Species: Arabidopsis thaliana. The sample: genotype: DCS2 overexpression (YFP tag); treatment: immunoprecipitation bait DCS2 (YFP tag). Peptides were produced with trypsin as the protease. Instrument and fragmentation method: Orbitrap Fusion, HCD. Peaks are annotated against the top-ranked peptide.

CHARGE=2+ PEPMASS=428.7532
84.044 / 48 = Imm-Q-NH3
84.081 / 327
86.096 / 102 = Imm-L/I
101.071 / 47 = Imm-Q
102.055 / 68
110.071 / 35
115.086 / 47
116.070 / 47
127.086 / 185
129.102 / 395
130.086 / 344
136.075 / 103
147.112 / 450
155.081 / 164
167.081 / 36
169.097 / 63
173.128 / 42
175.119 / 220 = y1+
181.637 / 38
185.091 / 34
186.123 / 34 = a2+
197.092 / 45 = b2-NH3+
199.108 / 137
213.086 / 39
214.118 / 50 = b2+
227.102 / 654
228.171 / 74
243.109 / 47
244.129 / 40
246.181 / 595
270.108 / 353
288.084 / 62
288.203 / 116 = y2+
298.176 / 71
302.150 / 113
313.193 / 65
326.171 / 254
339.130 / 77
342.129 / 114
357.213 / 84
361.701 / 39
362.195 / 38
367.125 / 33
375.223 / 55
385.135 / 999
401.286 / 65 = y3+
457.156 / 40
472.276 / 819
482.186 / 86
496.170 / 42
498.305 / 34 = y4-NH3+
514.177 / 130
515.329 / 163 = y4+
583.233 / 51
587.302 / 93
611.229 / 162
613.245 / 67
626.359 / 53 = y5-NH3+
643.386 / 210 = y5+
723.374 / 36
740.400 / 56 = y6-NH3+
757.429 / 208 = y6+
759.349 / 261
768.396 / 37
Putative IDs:
  VNQNIIR (confidence 90%)
Modifications: none; Elemental formula: C36H65N13O11; Matched intensity: 15%; Cleavages seen: 6 of 6; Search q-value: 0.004; Neutral mass: 855.492 Da